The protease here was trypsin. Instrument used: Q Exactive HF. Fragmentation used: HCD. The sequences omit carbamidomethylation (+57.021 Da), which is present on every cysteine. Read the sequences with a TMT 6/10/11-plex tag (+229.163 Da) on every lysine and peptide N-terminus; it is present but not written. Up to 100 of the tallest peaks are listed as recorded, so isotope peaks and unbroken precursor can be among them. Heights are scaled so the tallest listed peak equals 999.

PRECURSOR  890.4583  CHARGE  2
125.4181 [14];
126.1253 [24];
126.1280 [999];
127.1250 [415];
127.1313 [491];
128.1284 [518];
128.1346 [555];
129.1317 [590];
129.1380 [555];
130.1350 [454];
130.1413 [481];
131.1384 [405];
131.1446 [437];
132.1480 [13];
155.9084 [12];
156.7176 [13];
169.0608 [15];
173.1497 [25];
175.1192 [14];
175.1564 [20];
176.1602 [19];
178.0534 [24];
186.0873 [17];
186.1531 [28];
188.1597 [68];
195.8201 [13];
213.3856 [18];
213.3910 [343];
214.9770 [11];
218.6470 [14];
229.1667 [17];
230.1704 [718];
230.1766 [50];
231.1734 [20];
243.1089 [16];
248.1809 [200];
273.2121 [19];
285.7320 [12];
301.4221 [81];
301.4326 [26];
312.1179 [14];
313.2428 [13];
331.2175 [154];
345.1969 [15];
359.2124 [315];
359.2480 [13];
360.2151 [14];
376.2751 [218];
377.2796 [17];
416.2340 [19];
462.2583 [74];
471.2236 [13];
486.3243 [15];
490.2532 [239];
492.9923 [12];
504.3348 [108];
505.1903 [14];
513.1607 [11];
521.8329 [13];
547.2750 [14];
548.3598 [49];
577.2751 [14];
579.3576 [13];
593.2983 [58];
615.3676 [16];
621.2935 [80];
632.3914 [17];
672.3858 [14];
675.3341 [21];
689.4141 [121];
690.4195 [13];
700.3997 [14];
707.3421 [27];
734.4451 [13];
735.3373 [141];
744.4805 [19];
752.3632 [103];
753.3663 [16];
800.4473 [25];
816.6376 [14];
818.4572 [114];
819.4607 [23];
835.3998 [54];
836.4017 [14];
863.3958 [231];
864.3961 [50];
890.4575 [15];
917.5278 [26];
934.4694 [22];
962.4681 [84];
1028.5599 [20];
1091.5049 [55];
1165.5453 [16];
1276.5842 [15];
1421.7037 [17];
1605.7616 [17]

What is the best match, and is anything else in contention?
* EMMNQVEGQQK - 0.99

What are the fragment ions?
y1 376.2751
y2 504.3348
y3 632.3914
y4 689.4141
y5 818.4572
y6 917.5278
y10 1421.7037
b1 359.2124
b2 490.2532
b3 621.2935
b4 735.3373
b5 863.3958
b6 962.4681
b7 1091.5049
b9 1276.5842
y1-NH3 359.2480
y2-H2O 486.3243
y3-NH3 615.3676
y4-NH3 672.3858
y5-H2O 800.4473
y7-NH3 1028.5599
a1 331.2175
a2 462.2583
a3 593.2983
a4 707.3421
a5 835.3998
a6 934.4694
precursor++ 890.4575
GQ internal 186.0873
NQ internal 243.1089
MMNQ internal 505.1903
whole tag 230.1704
tag reporter 126.1253
tag reporter 126.1280
tag reporter 127.1250
tag reporter 127.1313
tag reporter 128.1284
tag reporter 128.1346
tag reporter 129.1317
tag reporter 129.1380
tag reporter 130.1350
tag reporter 130.1413
tag reporter 131.1384
tag reporter 131.1446
tag reporter 13C 132.1480
whole tag 13C 231.1734
b1 13C 360.2151
y1 13C 377.2796
y4 13C 690.4195
y5 13C 819.4607
a5 13C 836.4017
b5 13C 864.3961

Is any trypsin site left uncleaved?
No.

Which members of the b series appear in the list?
b1, b2, b3, b4, b5, b6, b7 and b9.

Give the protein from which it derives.
Oxysterol-binding protein-related protein 10 (Osbpl10, S4R1M9), residues 245 to 255.